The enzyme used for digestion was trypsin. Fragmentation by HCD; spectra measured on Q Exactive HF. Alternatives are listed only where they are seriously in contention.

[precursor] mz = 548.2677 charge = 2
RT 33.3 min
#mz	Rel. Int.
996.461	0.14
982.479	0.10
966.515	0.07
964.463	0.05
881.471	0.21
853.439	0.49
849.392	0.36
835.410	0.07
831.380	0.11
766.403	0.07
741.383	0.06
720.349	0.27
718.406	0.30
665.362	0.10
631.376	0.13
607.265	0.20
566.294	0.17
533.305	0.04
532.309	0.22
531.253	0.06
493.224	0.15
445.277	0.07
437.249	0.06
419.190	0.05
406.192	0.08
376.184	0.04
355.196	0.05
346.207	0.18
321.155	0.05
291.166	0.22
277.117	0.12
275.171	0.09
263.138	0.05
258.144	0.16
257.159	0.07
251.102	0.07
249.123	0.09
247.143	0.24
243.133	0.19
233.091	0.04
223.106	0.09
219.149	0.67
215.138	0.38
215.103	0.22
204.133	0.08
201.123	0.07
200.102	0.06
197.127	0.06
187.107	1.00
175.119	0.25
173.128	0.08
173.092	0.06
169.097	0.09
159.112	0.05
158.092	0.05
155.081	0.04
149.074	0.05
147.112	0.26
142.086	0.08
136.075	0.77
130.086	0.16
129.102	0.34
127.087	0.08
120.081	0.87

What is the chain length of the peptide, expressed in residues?
Its length is 10 residues.

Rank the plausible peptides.
- VFELNSDSGK	confident, 99%

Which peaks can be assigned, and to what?
120.081	Imm-F
129.102	y1-H2O+
130.086	y1-NH3+
147.112	y1+
187.107	y2-NH3+
204.133	y2+
219.149	a2+
247.143	b2+
249.123	internal FE-CO
277.117	internal FE
291.166	y3+
376.184	b3+
406.192	y4+
493.224	y5+
607.265	y6+
720.349	y7+
831.380	y8-H2O+
849.392	y8+
996.461	y9+
Probably mixed in: LESTVEVYR, 2+, precursor 548.29. Ions: y1+ 175.119, b2+ 243.133, y3+ 437.249, y4+ 566.294, y5+ 665.362, y6+ 766.403, y7+ 853.439, y8+ 982.479